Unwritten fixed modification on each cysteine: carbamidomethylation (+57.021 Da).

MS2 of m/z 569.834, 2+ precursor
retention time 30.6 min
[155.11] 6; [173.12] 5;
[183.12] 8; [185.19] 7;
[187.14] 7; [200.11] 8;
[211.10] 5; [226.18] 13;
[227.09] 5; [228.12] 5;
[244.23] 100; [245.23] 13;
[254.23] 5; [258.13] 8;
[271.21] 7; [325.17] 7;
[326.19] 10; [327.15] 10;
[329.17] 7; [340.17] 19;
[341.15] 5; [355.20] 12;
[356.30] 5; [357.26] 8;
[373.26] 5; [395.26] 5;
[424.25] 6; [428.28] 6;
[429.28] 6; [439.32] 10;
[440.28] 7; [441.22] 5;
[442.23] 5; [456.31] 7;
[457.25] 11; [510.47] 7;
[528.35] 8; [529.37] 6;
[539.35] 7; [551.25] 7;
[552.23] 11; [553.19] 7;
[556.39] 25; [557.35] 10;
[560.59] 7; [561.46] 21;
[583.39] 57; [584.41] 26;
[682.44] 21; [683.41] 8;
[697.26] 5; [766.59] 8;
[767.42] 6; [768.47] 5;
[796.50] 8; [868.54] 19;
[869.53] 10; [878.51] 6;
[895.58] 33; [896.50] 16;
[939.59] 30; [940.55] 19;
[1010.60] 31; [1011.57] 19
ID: KAAWVPLEPK
How sure: very high
Other contenders: n/a
Modified residues: none | Elemental formula: C55H87N13O13 | Calculated monoisotopic mass: 1137.6546 Da | Explained intensity: 66% | Cleavages seen: 7 of 9 | Residues the ladder does not order: P6-L7, P9-K10
Ion assignments: y2 (244.23) | y3 (373.26) | y5 (583.39) | y6 (682.44) | y7 (868.54) | y8 (939.59) | y9 (1010.60) | b2 (200.11) | b3 (271.21) | b4 (457.25) | b5 (556.39) | b7 (766.59) | b8 (895.58) | y2-18 (226.18) | y3-18 (355.20) | b2-17 (183.12) | b3-17 (254.23) | b4-18 (439.32) | b5-17 (539.35) | b8-17 (878.51) | a5 (528.35) | b5+i (557.35) | y5+i (584.41) | y6+i (683.41) | y7+i (869.53) | b8+i (896.50) | y8+i (940.55) | y9+i (1011.57)

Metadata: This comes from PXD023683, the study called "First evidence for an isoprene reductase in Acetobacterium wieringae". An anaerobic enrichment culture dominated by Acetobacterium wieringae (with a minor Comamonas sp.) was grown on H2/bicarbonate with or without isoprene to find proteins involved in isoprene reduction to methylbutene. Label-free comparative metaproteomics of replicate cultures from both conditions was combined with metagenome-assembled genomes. Recorded for this sample: organism: enrichment culture (Acetobacterium wieringae and Comamonas sp.); material: cells; medium: H2/bicarbonate minimal medium; treatment: isoprene; time: 10 days. The enzyme used for digestion was trypsin. Fragmentation: HCD; instrument: Orbitrap Fusion Lumos. Fragments were measured at unit resolution, so match them within 0.5 m/z.